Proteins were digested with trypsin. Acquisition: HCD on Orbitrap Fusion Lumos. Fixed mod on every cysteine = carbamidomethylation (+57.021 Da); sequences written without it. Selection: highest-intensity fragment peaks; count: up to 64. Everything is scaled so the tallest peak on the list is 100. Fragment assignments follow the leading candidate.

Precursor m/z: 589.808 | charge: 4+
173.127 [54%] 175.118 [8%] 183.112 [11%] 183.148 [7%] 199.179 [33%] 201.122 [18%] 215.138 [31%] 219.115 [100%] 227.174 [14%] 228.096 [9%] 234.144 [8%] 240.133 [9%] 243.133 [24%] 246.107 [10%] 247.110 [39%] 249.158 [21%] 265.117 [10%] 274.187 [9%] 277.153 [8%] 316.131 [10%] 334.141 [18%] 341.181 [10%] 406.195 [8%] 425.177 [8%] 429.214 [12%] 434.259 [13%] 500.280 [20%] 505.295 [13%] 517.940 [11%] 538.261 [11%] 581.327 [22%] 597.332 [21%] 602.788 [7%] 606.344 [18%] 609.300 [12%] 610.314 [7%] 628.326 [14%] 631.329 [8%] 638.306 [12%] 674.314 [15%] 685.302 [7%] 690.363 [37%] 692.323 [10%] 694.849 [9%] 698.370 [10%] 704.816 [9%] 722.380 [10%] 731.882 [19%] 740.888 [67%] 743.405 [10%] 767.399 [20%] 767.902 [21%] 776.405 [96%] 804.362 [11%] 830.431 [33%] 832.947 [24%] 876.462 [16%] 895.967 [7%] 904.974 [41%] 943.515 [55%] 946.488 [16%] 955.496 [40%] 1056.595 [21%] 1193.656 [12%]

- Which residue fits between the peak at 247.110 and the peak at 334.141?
  The gap equals 87.031 and corresponds to serine (S), which has a residue mass of 87.032.

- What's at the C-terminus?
  Lysine (K)

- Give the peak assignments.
  173.127 → internal SL-CO
183.112 → b2-CH4SO+
199.179 → internal II-CO
201.122 → internal SL
215.138 → internal LT
219.115 → a2+
227.174 → internal II
228.096 → internal TGS-H2O
246.107 → internal TGS
247.110 → b2+
316.131 → b3-H2O+
334.141 → b3+
425.177 → internal TGEH
429.214 → b4-H2O+
434.259 → y4+
505.295 → y5+
517.940 → y15+++
597.332 → y11++
606.344 → y6+
628.326 → b7-CH4SO+
674.314 → b7-H2O+
690.363 → y13++
692.323 → b7+
731.882 → y14-H2O++
740.888 → y14++
743.405 → y7+
767.399 → y15-H2O++
767.902 → y15-H2O++ 13C
776.405 → y15++
830.431 → y8+
832.947 → y16++
876.462 → y17++
895.967 → y18-H2O++
904.974 → y18++
943.515 → y9+
946.488 → y19-H2O++
955.496 → y19++
1056.595 → y10+
1193.656 → y11+

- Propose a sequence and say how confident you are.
    M(ox)VSLTGSIATGEHIISHTASSIK 0.99

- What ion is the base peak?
  What appears at m/z 219.115 is a2+, namely the first 2 residues (MV), charge 1+, minus CO.

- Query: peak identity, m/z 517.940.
  The peak at m/z 517.940 belongs to y15+++, i.e. the last 15 residues (ATGEHIISHTASSIK), charge 3+.

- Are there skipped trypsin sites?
  Count: 0.